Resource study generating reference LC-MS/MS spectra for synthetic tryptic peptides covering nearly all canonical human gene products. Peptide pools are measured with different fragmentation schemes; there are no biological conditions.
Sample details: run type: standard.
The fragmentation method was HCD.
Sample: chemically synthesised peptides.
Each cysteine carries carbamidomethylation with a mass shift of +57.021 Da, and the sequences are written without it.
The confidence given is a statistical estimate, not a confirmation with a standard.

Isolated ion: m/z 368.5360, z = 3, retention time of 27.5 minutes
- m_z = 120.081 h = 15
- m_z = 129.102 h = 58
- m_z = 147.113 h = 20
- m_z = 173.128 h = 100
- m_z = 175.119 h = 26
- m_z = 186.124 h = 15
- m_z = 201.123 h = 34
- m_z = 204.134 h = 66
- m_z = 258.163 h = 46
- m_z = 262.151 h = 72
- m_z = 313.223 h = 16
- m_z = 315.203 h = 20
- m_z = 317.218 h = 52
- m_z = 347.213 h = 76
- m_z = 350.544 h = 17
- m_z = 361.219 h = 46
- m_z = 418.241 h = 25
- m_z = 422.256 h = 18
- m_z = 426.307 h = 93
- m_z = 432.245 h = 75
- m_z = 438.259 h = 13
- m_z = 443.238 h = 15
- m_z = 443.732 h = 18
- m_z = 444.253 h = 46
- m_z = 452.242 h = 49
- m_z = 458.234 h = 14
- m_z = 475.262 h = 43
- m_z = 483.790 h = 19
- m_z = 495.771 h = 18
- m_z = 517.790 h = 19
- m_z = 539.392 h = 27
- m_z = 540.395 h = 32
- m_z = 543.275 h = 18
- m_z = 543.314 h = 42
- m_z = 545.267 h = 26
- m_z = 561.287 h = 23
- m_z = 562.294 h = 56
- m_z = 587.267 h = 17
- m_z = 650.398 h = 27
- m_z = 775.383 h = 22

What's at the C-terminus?
Lysine (K)

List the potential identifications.
SLKDVEDLGK (very high)

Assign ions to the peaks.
{"y1": 147.11, "y2": 204.13, "y3": 317.22, "y4": 432.25, "y5": 561.29, "y7": 775.38, "y8++": 452.24, "b2": 201.12, "b5": 543.31, "y1-H2O": 129.10, "y2-H2O": 186.12, "y5-H2O": 543.28, "y8-H2O++": 443.24, "y8-NH3++": 443.73, "a2": 173.13}
Further peaks fit a co-eluting peptide: KALLLSNVSR, 3+, precursor 367.56. Ions: y1 175.12, y2 262.15, b3 313.22, y3 361.22, b4 426.31, y4 475.26, b5 539.39, y5 562.29